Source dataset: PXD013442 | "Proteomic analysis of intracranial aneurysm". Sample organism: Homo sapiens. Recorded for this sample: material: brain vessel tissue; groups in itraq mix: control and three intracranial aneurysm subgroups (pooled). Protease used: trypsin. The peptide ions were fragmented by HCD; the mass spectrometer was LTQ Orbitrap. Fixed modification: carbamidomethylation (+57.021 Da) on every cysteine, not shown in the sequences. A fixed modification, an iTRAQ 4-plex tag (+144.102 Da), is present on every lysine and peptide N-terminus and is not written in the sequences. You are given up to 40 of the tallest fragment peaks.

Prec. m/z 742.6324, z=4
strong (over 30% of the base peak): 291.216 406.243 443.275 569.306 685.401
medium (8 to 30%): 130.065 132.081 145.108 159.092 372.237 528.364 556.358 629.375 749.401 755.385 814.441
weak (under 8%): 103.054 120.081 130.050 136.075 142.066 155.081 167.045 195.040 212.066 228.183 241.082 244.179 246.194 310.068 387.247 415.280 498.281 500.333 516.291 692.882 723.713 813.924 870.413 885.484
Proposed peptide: VQALEEANNDLENKIQDWYDK
Confidence in the match: very high, 99%
Modifications: only the fixed ones
Theoretical neutral mass: 2966.4987 Da
From protein: Keratin, type I cytoskeletal 9 (KRT9, P35527)
Organism: Homo sapiens
Annotated peaks: 136.075 imm(Y) | 145.108 tag ion | 159.092 imm(W) | 244.179 b1 | 291.216 y1 | 372.237 b2 | 387.247 int. NK | 406.243 y2 | 415.280 a3 | 443.275 b3 | 498.281 int. ENK-H2O | 500.333 int. NKI | 516.291 int. ENK | 528.364 a4 | 556.358 b4 | 569.306 y3 | 629.375 int. LENK | 685.401 b5 | 749.401 y9 2+ | 755.385 y4 | 813.924 y10 2+ | 814.441 b6 | 870.413 y5 | 885.484 b7